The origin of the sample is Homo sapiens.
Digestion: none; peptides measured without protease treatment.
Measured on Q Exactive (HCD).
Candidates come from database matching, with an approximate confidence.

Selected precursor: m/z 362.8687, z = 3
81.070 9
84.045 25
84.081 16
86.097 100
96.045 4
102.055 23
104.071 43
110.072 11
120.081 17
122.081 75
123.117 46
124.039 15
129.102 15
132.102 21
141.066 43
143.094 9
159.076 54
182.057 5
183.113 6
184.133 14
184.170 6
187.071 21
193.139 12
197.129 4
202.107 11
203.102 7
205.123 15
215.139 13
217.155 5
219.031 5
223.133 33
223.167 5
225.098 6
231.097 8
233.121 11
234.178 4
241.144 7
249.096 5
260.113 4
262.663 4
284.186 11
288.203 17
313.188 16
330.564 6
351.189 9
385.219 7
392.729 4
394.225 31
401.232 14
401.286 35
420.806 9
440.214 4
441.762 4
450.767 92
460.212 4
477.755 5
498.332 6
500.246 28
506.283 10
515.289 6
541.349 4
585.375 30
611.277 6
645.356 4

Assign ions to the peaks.
y1 132.102, y2 288.203, y3 401.286, y5 645.356, y6++ 401.232, y7++ 450.767, y8++ 515.289, b2 187.071, y7-H2O++ 441.762, y8-H2O++ 506.283, a2 159.076, int(EVR) 385.219, int(VRED) 500.246, Imm-E-H2O 84.045, Imm-L/I 86.097, Imm-E 102.055

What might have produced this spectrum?
GEVREDLRL
Estimated probability: 99%

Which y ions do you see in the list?
y1, y2, y3, y5, y6, y7 and y8.

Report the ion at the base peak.
The peak at m/z 86.097 belongs to Imm-L/I, i.e. the immonium ion of leucine or isoleucine.